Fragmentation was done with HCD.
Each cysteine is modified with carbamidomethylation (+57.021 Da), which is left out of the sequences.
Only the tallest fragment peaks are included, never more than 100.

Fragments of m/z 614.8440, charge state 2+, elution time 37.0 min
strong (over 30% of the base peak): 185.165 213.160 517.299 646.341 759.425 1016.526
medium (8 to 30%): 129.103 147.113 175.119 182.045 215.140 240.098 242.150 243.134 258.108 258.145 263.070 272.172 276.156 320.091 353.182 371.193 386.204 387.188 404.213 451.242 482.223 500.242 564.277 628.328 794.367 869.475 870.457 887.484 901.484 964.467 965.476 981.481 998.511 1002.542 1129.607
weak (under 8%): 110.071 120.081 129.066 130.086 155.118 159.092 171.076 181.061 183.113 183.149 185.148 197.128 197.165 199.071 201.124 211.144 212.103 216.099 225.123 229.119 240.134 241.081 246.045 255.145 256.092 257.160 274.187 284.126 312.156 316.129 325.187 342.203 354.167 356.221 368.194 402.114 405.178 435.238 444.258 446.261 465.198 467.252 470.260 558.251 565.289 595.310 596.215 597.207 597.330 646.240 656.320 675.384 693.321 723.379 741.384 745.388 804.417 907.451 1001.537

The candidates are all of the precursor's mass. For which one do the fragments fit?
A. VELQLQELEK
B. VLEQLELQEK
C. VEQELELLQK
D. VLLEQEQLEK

The answer is B. Matched b and y ions per candidate: 9 for A, 12 for B, 3 for C and 7 for D.

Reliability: 0.99
Annotated peaks:
129.10 y1-H2O
130.09 y1-NH3
147.11 y1
185.17 a2
213.16 b2
215.14 LE-CO internal
225.12 LE-H2O internal
240.10 EQ-H2O internal
242.15 QL internal
243.13 LE internal
258.11 EQ internal
258.15 y2-H2O
276.16 y2
342.20 b3
353.18 LEQ-H2O internal
356.22 LEL internal
371.19 LEQ internal
386.20 y3-H2O
387.19 y3-NH3
404.21 y3
435.24 y7-H2O^2+
470.26 b4
517.30 y4
628.33 y5-H2O
646.34 y5
759.43 y6
869.48 y7-H2O
870.46 y7-NH3
887.48 y7
998.51 y8-H2O
1016.53 y8
1129.61 y9